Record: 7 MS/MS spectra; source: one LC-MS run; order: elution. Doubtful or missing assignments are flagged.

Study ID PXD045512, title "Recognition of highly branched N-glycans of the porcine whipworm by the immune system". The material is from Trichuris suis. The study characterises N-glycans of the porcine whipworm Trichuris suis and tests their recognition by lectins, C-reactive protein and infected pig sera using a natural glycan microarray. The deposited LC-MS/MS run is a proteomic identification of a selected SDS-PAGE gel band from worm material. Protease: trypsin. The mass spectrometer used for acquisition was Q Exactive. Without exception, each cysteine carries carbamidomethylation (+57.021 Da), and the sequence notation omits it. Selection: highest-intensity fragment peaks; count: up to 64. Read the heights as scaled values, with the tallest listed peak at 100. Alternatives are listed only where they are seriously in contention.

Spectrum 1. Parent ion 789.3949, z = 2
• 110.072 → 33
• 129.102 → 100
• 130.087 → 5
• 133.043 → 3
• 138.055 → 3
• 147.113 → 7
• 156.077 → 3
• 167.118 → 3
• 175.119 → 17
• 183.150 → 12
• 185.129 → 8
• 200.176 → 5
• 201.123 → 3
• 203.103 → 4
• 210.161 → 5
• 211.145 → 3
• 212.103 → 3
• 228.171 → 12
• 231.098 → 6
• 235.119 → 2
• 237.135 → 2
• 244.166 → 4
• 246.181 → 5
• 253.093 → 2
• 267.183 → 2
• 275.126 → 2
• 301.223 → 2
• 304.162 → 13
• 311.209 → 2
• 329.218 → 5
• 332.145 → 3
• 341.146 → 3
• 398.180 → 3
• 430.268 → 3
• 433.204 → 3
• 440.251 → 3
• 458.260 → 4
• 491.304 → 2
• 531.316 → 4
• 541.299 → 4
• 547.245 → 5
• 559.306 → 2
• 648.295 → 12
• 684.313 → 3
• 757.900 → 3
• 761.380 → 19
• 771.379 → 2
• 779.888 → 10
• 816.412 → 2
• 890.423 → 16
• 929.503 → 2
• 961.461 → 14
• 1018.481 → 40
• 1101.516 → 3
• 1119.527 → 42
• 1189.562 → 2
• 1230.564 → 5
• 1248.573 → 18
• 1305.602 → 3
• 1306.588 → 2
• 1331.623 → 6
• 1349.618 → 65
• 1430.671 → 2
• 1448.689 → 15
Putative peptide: KVTETGAELTNEER with an M+1 precursor, probability 99%
PTMs: none
Bonds covered: 13 of 13
Protein's organism: Trichuris suis
Peak annotations: y1 = 175.119; a2 = 200.176; internal-VT = 201.123; internal-TE-CO = 203.103; b2-H2O = 210.161; b2-NH3 = 211.145; b2 = 228.171; internal-TE = 231.098; a3 = 301.223; y2 = 304.162; b3-H2O = 311.209; b3 = 329.218; internal-TET = 332.145; a4 = 430.268; y3 = 433.204; b4-H2O = 440.251; b4 = 458.260; a5 = 531.316; b5-H2O = 541.299; y4 = 547.245; b5 = 559.306; y5 = 648.295; y6 = 761.380; parent-H2O^2 = 779.888; b8 = 816.412; y7 = 890.423; b9 = 929.503; y8 = 961.461; y9 = 1018.481; y10-H2O = 1101.516; y10 = 1119.527; y11-H2O = 1230.564; y11 = 1248.573; y12 = 1349.618; y13-H2O = 1430.671; y13 = 1448.689

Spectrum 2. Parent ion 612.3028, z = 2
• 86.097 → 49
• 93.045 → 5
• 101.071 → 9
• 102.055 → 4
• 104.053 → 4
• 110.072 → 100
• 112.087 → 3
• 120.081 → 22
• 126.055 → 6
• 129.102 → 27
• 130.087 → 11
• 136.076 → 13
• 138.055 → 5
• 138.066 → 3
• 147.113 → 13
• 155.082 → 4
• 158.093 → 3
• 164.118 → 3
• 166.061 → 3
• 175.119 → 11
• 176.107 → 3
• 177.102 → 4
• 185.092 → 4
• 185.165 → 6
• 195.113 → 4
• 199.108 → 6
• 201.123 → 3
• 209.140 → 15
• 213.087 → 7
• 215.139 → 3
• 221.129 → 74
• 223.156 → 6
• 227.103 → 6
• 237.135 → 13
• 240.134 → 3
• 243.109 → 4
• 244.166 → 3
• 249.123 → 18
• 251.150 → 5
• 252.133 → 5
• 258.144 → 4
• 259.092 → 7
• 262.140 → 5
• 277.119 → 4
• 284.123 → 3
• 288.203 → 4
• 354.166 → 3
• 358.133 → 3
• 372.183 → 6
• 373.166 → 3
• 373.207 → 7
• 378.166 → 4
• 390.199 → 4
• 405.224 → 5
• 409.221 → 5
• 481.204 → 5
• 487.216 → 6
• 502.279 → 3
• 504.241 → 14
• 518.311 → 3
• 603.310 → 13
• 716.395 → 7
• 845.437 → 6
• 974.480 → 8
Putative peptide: TFEEIVNQDK with an M+1 precursor, probability 99%
PTMs: none
Bonds covered: 8 of 9
Protein's organism: Trichuris suis
Peak annotations: imm. L/I = 86.097; imm. Q = 101.071; imm. E = 102.055; imm. F = 120.081; y1-H2O = 129.102; y1-NH3 = 130.087; y1 = 147.113; a2 = 221.129; internal-NQ = 243.109; b2 = 249.123; internal-EE = 259.092; y2 = 262.140; internal-FE = 277.119; internal-NQD = 358.133; b3 = 378.166; y3 = 390.199; y4-NH3 = 487.216; y4 = 504.241; y5 = 603.310; y6 = 716.395; y7 = 845.437; y8 = 974.480

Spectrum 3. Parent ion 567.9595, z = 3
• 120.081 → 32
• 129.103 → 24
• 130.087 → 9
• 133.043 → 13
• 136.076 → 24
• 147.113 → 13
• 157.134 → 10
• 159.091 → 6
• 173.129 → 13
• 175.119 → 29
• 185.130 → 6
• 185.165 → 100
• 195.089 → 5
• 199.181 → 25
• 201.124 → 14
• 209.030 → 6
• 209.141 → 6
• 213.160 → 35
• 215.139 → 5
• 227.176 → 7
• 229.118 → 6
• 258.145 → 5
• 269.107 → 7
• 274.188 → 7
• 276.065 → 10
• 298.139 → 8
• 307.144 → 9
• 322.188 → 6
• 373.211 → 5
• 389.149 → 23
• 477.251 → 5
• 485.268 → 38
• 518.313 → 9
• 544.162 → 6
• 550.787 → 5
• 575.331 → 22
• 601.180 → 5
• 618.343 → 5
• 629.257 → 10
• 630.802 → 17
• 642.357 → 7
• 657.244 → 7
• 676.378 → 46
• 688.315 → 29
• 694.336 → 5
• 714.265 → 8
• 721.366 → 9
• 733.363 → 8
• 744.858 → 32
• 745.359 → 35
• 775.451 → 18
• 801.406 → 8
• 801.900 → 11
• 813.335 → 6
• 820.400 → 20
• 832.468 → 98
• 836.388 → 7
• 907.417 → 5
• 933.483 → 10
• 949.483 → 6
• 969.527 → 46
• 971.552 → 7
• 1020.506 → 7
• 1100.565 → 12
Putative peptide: VLIDCMHGVTGPFVR with an M+1 precursor, probability 99%
PTMs: only the fixed ones
Bonds covered: 13 of 14
Protein's organism: Trichuris suis
Peak annotations: imm. F = 120.081; imm. C(cam) = 133.043; internal-VT-CO = 173.129; y1 = 175.119; a2 = 185.165; internal-HG = 195.089; internal-LI-CO = 199.181; internal-VT = 201.124; b2 = 213.160; internal-LI = 227.176; internal-ID = 229.118; internal-GVT = 258.145; internal-MH = 269.107; y2 = 274.188; internal-DC = 276.065; internal-IDC = 389.149; y9^2 = 485.268; y4 = 518.313; internal-DCMH = 544.162; y10^2 = 550.787; y5 = 575.331; y11^2 = 630.802; y6 = 676.378; y12^2 = 688.315; y13^2 = 744.858; y13^2 M+1 = 745.359; y7 = 775.451; y14^2 = 801.406; y8 = 832.468; y9 = 969.527; y10 = 1100.565

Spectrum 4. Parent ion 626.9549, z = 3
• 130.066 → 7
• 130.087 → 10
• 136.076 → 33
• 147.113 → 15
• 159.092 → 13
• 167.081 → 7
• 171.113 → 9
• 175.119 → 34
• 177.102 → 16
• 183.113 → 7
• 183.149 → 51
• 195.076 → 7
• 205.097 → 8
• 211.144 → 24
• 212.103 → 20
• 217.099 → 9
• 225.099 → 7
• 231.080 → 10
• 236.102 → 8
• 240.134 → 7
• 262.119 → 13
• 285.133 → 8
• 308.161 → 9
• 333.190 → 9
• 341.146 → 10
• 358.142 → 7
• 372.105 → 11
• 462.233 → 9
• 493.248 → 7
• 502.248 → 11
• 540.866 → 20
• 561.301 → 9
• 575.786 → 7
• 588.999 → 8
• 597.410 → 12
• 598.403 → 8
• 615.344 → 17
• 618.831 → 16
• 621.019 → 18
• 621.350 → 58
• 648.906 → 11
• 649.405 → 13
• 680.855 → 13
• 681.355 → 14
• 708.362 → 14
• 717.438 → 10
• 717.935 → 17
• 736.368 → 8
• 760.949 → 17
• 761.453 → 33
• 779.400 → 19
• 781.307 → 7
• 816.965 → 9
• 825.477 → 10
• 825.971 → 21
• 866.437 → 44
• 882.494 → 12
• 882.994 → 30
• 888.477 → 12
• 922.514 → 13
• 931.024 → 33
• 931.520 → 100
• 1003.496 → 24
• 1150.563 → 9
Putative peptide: CPMEPLFHSAFVEASR with an M+1 precursor, probability 90%
PTMs: only the fixed ones
Bonds covered: 10 of 15
Protein's organism: Trichuris suis
Peak annotations: y1 = 175.119; y3 = 333.190; internal-PME = 358.142; y4 = 462.233; y9-H2O^2 = 493.248; y9^2 = 502.248; y5 = 561.301; y10^2 = 575.786; y12^2 = 680.855; y12^2 M+1 = 681.355; y6 = 708.362; y13-H2O^2 = 736.368; y7 = 779.400; y8 = 866.437; y9 = 1003.496; y10 = 1150.563

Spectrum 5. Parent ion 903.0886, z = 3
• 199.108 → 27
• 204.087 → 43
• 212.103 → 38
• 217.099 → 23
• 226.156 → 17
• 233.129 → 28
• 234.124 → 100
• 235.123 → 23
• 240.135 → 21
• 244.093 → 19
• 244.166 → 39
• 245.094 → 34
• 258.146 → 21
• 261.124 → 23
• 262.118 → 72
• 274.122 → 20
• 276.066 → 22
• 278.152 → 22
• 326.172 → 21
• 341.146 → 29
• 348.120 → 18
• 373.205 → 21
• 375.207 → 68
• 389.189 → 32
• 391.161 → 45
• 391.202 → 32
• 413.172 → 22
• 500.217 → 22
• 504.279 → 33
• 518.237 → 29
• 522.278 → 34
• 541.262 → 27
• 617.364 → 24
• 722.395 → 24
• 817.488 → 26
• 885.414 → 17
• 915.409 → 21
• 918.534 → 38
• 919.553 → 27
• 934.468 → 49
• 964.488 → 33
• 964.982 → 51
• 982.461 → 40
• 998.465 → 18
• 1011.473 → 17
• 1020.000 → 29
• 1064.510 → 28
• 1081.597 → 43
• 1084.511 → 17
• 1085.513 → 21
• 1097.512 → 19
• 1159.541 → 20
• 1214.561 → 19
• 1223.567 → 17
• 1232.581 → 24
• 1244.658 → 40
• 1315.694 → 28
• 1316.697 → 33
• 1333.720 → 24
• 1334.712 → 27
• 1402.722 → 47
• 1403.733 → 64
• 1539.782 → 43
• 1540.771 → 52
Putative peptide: NFEMEQPYQHSAYYTSLLLSER with an M+1 precursor, probability 75%; alternatively NFEMEQPYQ(deam)HSAYYTSLLLSER, probability 5%; alternatively NFEMEQ(deam)PYQHSAYYTSLLLSER, probability 5%
Peak annotations, taking the likeliest candidate: a2 = 234.124; b2-NH3 = 245.094; b2 = 262.118; b3 = 391.161; y4 = 504.279; y5 = 617.364; y7 = 817.488; y8 = 918.534; y16^2 = 964.488; y16^2 M+1 = 964.982; y17-NH3^2 = 1020.000; y9 = 1081.597; y18-NH3^2 = 1084.511; y20-NH3^2 = 1214.561; y10 = 1244.658; y11 = 1315.694; y11 M+1 = 1316.697; y12 = 1402.722; y12 M+1 = 1403.733; y13 = 1539.782

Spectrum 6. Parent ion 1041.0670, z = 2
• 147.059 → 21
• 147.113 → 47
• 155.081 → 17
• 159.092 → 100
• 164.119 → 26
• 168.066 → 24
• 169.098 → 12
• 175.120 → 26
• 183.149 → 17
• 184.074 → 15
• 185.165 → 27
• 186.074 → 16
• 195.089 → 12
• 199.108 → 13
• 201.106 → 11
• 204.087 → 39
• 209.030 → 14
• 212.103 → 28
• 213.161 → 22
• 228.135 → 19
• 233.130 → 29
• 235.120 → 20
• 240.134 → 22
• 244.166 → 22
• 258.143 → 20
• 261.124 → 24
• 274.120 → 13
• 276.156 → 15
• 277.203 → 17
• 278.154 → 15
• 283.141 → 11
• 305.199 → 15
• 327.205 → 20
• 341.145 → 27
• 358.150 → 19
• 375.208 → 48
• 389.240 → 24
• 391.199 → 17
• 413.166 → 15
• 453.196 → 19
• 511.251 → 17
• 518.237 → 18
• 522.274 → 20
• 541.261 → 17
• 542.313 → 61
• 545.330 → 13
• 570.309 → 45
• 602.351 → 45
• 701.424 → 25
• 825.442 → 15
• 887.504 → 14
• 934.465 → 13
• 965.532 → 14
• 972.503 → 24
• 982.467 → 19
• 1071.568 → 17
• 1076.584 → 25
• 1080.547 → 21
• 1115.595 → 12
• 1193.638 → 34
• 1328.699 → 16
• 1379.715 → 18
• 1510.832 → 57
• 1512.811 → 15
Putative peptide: VLYGHPANIDLWVGGVLEK with an M+1 precursor, probability 99%
PTMs: none
Bonds covered: 11 of 18
Protein's organism: Trichuris suis
Peak annotations: y1 = 147.113; imm. W = 159.092; a2 = 185.165; b2 = 213.161; y2-H2O = 258.143; y2 = 276.156; internal-PAN = 283.141; internal-GGVL = 327.205; internal-YGH = 358.150; y3 = 389.240; internal-PANID = 511.251; a5 = 542.313; y5 = 545.330; b5 = 570.309; y6 = 602.351; y7 = 701.424; y8 = 887.504; b9 = 965.532; b10 = 1080.547; b11 = 1193.638; b12 = 1379.715; y14 = 1510.832

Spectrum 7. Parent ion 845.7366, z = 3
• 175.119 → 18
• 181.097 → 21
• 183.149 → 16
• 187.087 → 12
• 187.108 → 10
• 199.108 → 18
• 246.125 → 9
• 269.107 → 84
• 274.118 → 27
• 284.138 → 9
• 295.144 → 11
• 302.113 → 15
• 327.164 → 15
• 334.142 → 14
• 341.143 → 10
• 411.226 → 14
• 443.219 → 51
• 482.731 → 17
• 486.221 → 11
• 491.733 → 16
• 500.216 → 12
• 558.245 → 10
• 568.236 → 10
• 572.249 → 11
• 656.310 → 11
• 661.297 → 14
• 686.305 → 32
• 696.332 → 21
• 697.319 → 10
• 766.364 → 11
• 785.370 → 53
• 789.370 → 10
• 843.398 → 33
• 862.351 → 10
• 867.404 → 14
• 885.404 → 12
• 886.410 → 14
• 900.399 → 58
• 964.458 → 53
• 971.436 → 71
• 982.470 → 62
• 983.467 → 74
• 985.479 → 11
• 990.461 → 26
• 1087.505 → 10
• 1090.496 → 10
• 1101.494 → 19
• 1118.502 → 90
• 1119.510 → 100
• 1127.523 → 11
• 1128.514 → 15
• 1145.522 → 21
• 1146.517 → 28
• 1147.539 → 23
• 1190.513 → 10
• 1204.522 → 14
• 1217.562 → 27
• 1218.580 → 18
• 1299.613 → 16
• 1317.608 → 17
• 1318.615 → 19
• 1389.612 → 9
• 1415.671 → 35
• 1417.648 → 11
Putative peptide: KFSEGFFFEPTVFADVQDHMR with an M+1 precursor, probability 99%
PTMs: none
Bonds covered: 14 of 20
Protein's organism: Trichuris suis
Peak annotations: y1 = 175.119; internal-PT-H2O = 181.097; internal-PT = 199.108; internal-HM = 269.107; internal-FF = 295.144; internal-EGF = 334.142; y3 = 443.219; y8^2 = 486.221; y4 = 558.245; y5 = 686.305; b6 = 696.332; y6 = 785.370; b7 = 843.398; y7 = 900.399; y8 = 971.436; b8 = 990.461; b9-H2O = 1101.494; y9 = 1118.502; b9 = 1119.510; y10 = 1217.562; b11-H2O = 1299.613; b11 = 1317.608; y11 = 1318.615; y12 = 1415.671